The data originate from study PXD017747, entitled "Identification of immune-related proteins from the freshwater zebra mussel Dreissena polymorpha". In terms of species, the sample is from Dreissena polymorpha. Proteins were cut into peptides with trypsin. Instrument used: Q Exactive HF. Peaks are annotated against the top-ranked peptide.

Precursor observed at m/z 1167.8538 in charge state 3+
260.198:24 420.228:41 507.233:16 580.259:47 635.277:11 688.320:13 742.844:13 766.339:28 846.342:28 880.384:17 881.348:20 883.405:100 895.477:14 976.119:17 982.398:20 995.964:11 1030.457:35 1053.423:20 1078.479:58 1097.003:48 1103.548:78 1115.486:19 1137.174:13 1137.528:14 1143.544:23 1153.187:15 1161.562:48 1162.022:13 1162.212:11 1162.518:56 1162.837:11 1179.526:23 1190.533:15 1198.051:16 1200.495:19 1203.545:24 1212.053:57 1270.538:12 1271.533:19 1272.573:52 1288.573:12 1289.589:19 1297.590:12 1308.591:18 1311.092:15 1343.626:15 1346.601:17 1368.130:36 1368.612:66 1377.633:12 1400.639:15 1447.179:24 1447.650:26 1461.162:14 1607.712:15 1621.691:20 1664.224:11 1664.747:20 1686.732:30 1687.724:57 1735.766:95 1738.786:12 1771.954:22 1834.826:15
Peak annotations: nothing assigned
Top hit: no peptide assigned
Observed mass: 3500.540 Da